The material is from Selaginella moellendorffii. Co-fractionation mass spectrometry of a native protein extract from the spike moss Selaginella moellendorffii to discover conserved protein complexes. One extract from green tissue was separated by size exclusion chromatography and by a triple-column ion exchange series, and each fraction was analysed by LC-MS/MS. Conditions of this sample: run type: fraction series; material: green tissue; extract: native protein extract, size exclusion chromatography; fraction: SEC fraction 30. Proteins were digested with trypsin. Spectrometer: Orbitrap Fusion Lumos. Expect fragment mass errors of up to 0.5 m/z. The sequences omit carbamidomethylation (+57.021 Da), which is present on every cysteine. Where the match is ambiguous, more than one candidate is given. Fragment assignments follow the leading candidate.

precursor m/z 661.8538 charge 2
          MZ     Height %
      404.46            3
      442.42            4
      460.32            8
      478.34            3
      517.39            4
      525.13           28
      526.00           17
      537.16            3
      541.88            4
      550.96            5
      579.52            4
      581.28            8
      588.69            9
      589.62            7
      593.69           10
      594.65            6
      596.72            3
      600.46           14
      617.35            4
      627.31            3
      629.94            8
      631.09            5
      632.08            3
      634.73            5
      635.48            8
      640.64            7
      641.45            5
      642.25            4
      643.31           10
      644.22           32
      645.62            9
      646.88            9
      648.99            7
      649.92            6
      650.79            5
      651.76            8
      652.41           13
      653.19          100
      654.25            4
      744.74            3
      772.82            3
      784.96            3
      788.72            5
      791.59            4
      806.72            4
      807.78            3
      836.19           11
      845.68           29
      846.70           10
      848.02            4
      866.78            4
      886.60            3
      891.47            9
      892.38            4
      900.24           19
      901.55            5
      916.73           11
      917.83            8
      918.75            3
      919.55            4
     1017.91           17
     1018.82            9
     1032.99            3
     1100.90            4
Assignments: 404.46 (y4); 845.68 (y9); 916.73 (y10 +A); 1017.91 (y11 +T); 478.34 (b5); 806.72 (b9); 919.55 (b10 +L); 1100.90 (y12-H2O); 460.32 (b5-H2O); 901.55 (b10-H2O); 588.69 (y6 or y13(2+)); 653.19 (precursor-H2O(2+)); 846.70 (y9+i); 917.83 (y10+i); 1018.82 (y11+i)
Potential peptides:
1. M[+15.9949]GTTAGSLALLGSK	99%
Modified residues: oxidation on M1
Formula: C55H99N15O20S
Error: +1.4 ppm
Matched intensity: 38%
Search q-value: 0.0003